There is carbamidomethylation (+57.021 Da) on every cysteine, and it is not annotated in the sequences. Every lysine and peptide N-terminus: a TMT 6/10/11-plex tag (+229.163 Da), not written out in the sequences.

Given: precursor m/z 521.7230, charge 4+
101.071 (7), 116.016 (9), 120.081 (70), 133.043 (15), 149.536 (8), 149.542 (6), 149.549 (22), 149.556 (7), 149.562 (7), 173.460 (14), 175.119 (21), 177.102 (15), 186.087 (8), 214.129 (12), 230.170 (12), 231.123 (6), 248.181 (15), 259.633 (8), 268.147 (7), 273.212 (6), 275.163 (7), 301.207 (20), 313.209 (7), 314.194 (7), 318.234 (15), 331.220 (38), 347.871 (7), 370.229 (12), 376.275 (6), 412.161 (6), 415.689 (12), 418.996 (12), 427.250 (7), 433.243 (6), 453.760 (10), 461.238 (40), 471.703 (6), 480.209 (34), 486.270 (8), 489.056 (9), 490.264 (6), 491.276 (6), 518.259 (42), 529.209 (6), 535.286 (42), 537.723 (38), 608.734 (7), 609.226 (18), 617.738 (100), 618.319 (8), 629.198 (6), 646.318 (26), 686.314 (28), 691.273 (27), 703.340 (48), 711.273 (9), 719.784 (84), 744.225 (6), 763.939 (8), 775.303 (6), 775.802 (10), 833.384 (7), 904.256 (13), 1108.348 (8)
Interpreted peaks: 175.119 y1, 331.220 y2, 415.689 y6++, 480.209 y7++, 537.723 y8++, 617.738 y9++, 412.161 y9+++, 691.273 y10++, 719.784 y11++, 301.207 b1, 461.238 b2, 518.259 b3, 646.318 b4, 703.340 b5, 313.209 y2-H2O, 314.194 y2-NH3, 529.209 y8-NH3++, 608.734 y9-H2O++, 609.226 y9-NH3++, 711.273 y11-NH3++, 775.303 y12-NH3++, 686.314 b5-NH3, 833.384 b6-NH3, 273.212 a1, 433.243 a2, 490.264 a3, 618.319 a4, 186.087 int(GQ), 101.071 Q immonium, 120.081 F immonium, 133.043 C(cam) immonium, 230.170 whole tag, 775.802 y12-NH3++ isotope
Ranking: {"ACGQGFCDECSHDRR": "secure"}
Formula: C78[13C]4H127N28[15N]O29S3 | Calculated monoisotopic mass: 2082.8621 Da | Precursor mass error: +0.4 ppm | Explained intensity: 71% | Bonds covered: 11 of 14 | Protein: Zinc finger FYVE domain-containing protein 1 (ZFYVE1, Q9HBF4) | Species: Homo sapiens

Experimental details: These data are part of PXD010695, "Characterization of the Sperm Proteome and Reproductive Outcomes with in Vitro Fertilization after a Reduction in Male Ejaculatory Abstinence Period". Sampled organism(s): Homo sapiens. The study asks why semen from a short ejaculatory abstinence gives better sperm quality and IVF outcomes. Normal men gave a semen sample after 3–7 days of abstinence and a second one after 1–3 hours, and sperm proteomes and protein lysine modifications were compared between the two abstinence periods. Experimental condition: material: sperm from semen; clinical group: normal. Protease used: trypsin. Peptides were fragmented with HCD and the spectra were recorded on Orbitrap Fusion.